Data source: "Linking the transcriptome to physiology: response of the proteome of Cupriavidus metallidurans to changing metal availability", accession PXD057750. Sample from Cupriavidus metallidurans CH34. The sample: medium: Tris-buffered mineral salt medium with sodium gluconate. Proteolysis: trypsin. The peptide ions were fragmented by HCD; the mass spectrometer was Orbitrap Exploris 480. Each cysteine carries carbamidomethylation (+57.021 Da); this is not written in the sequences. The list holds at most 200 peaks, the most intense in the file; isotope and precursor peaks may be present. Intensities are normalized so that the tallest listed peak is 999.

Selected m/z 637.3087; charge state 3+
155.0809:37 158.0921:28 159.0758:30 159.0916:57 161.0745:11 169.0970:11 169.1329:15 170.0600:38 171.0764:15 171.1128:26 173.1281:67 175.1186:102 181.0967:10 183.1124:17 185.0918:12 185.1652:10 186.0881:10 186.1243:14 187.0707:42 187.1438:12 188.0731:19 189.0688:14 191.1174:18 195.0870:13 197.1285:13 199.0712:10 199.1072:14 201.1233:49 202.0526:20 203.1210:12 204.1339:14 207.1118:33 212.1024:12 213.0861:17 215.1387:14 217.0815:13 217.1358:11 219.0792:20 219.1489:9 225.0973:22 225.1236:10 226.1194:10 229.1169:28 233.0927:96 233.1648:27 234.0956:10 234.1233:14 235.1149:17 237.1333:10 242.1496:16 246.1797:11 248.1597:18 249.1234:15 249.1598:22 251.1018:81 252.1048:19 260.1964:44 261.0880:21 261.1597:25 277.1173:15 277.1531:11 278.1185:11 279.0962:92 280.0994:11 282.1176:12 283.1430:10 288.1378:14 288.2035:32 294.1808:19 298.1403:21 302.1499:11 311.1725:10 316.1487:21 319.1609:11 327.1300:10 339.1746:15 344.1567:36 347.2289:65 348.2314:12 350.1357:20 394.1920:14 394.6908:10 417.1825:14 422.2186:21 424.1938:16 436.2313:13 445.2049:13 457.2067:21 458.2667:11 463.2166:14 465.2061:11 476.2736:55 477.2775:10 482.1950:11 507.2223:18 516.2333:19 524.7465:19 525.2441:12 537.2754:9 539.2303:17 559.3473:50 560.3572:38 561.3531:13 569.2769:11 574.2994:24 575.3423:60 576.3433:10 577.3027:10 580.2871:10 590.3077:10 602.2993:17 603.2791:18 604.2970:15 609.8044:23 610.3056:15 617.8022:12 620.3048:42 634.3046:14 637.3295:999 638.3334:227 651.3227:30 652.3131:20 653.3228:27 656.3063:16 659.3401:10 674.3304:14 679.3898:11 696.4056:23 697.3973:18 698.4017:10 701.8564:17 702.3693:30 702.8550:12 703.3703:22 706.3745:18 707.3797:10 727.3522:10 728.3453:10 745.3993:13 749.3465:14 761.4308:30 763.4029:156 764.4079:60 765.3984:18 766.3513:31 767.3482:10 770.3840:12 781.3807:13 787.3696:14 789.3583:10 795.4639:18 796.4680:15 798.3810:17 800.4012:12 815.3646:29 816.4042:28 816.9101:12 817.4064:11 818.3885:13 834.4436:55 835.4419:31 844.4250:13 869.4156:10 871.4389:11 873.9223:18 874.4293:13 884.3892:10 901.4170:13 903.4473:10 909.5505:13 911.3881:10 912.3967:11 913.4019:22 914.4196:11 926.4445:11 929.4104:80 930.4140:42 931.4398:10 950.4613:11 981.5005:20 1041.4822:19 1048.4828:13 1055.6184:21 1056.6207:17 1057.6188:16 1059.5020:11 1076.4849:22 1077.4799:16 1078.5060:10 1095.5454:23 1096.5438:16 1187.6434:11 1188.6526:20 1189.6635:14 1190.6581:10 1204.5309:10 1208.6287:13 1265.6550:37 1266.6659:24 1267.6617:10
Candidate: YDAASHGLNFAGMVESLK
Probability correct: 0.99
Chemical formula: C84H128N22O27S; Theoretical neutral mass: 1908.9040 Da; Error: +0.1 ppm; Share of listed intensity explained: 27%; Bonds covered: 15 of 17; Source protein: Aminotransferase (tyrB, Q1LPM2); Protein positions: 152-169; Protein's organism: Cupriavidus metallidurans; Cleavage: one end was not made by the enzyme; Order not shown by the fragments: A4-S5, L17-K18
Peak annotations: 260.1964 y2+, 347.2289 y3+, 476.2736 y4+, 575.3423 y5+, 706.3745 y6+, 763.4029 y7+, 834.4436 y8+, 981.5005 y9+, 1095.5454 y10+, 1208.6287 y11+, 1265.6550 y12+, 701.8564 y13++, 816.4042 y16++, 873.9223 y17++, 279.0962 b2+, 350.1357 b3+, 815.3646 b8+, 929.4104 b9+, 465.2061 b9++, 1076.4849 b10+, 1204.5309 b12+, 458.2667 y4-H2O+, 745.3993 y7-H2O+, 1078.5060 y10-NH3+, 261.0880 b2-H2O+, 911.3881 b9-H2O+, 912.3967 b9-NH3+, 251.1018 a2+, 787.3696 a8+, 901.4170 a9+, 1048.4828 a10+, 282.1176 int. SHG, 288.1378 int. GMV, 298.1403 int. VES-H2O, 316.1487 int. VES, 417.1825 int. GMVE, 252.1048 a2+ isotope, 280.0994 b2+ isotope, 348.2314 y3+ isotope, 477.2775 y4+ isotope, 576.3433 y5+ isotope, 707.3797 y6+ isotope, 764.4079 y7+ isotope, 816.9101 y16++ isotope, 817.4064 y16++ 2nd isotope, 835.4419 y8+ isotope, 874.4293 y17++ isotope, 930.4140 b9+ isotope, 1077.4799 b10+ isotope, 1096.5438 y10+ isotope, 1266.6659 y12+ isotope, 1267.6617 y12+ 2nd isotope